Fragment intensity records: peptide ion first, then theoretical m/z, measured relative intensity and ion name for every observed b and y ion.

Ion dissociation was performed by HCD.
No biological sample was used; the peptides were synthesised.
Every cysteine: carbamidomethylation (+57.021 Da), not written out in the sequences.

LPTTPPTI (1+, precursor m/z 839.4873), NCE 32
132.102 2 [y1]
211.144 27 [b2]
233.150 28 [y2]
312.192 25 [b3]
330.202 148 [y3]
413.239 32 [b4]
427.255 1000 [y4]
510.292 21 [b5]
528.303 30 [y5]
607.345 2 [b6]
708.393 7 [b7]
726.403 22 [y7]

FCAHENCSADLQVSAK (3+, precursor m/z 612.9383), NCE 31
147.113 242 [y1]
218.150 145 [y2]
305.182 506 [y3]
308.106 188 [b2]
380.148 257 [b6++]
404.250 450 [y4]
460.163 203 [b7++]
516.202 134 [b4]
532.309 427 [y5]
596.711 236 [b10++]
645.245 177 [b5]
645.393 541 [y6]
653.253 26 [b11++]
729.836 95 [y13++]
759.288 307 [b6]
760.420 1000 [y7]
765.354 122 [y14++]
831.457 662 [y8]
845.370 159 [y15++]
918.489 314 [y9]
919.319 134 [b7]
1006.351 36 [b8]
1078.520 37 [y10]
1321.605 35 [y12]

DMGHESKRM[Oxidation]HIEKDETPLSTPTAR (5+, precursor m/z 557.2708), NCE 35
175.119 261 [y1]
222.632 462 [y4++]
246.156 68 [y2]
273.156 45 [y5++]
347.204 258 [y3]
421.740 14 [y8++]
444.257 1000 [y4]
446.873 15 [b11+++]
536.785 16 [y10++]
545.304 123 [y5]
570.928 28 [b14+++]
613.264 46 [b10++]
613.942 24 [b15+++]
632.336 352 [y6]
647.625 79 [b16+++]
669.806 38 [b11++]
734.327 53 [b12++]
745.420 24 [y7]
970.933 18 [b16++]

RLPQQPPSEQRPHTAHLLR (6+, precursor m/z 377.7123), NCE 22
175.119 41 [y1]
184.126 24 [b3++]
248.156 136 [b4++]
269.677 84 [y4++]
270.192 602 [b2]
288.203 50 [y2]
305.195 12 [y5++]
312.185 31 [b5++]
355.719 38 [y6++]
367.245 30 [b3]
401.287 126 [y3]
410.239 134 [y10+++]
453.253 45 [y11+++]
472.775 24 [y8++]
482.264 193 [y12+++]
495.304 460 [b4]
514.615 1000 [y13+++]
538.346 79 [y4]
546.966 104 [y14+++]
550.825 10 [y9++]
609.383 31 [y5]
614.855 70 [y10++]
623.362 50 [b5]
679.376 65 [y11++]
710.431 10 [y6]
722.892 233 [y12++]
771.418 34 [y13++]

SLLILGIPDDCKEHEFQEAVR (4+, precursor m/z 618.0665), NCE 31
175.119 59 [y1]
201.123 357 [b2]
274.187 9 [y2]
314.207 290 [b3]
345.224 34 [y3]
375.201 8 [y6++]
427.292 70 [b4]
474.267 28 [y4]
478.226 9 [y11+++]
508.251 10 [y8++]
516.568 9 [y12+++]
540.376 12 [b5]
554.911 6 [y13+++]
572.773 5 [y9++]
587.262 659 [y14+++]
597.397 8 [b6]
602.326 49 [y5]
624.956 30 [y15+++]
636.820 17 [y10++]
643.964 9 [y16+++]
681.658 44 [y17+++]
716.836 86 [y11++]
719.353 8 [y18+++]
732.693 5 [b19+++]
749.394 69 [y6]
774.349 128 [y12++]
831.862 98 [y13++]
878.437 63 [y7]
880.389 1000 [y14++]
936.931 17 [y15++]
965.442 116 [y16++]
1015.496 57 [y8]
1021.984 81 [y17++]
1144.538 37 [y9]
1272.633 11 [y10]

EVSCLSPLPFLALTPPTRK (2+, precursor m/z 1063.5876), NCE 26
229.118 13 [b2]
316.150 14 [b3]
476.181 91 [b4]
501.314 53 [y4]
589.265 145 [b5]
598.367 1000 [y5]
620.874 44 [y11++]
676.297 220 [b6]
699.415 219 [y6]
725.943 157 [y13++]
769.459 152 [y14++]
773.350 13 [b7]
812.499 89 [y7]
826.001 38 [y15++]
883.536 142 [y8]
886.434 163 [b8]
906.016 103 [y16++]
949.532 344 [y17++]
990.535 20 [b18++]
996.620 76 [y9]
999.066 59 [y18++]
1130.555 47 [b10]
1240.741 519 [y11]
1243.639 65 [b11]
1314.676 22 [b12]
1427.760 49 [b13]
1450.878 516 [y13]
1528.808 91 [b14]
1537.910 241 [y14]
1650.994 19 [y15]

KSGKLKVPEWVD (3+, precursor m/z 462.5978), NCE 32
134.045 627 [y1]
216.134 37 [b2]
233.113 275 [y2]
273.156 31 [b3]
321.719 20 [b6++]
371.253 45 [b7++]
401.251 85 [b4]
419.779 37 [b8++]
484.300 514 [b9++]
514.335 79 [b5]
577.340 1000 [b10++]
626.874 82 [b11++]
642.430 45 [b6]
741.498 235 [b7]
838.551 16 [b8]
967.594 59 [b9]

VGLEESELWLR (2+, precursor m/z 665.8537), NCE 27
157.097 188 [b2]
175.119 267 [y1]
270.181 422 [b3]
288.203 350 [y2]
358.708 2 [y5++]
399.224 287 [b4]
402.224 10 [y6++]
466.745 9 [y7++]
474.282 524 [y3]
528.266 118 [b5]
531.267 53 [y8++]
587.366 353 [y4]
587.809 193 [y9++]
615.298 32 [b6]
616.320 47 [y10++]
716.409 277 [y5]
744.341 52 [b7]
803.441 861 [y6]
857.425 46 [b8]
932.484 1000 [y7]
1043.504 123 [b9]
1061.526 818 [y8]
1156.589 19 [b10]
1174.610 99 [y9]
1231.632 357 [y10]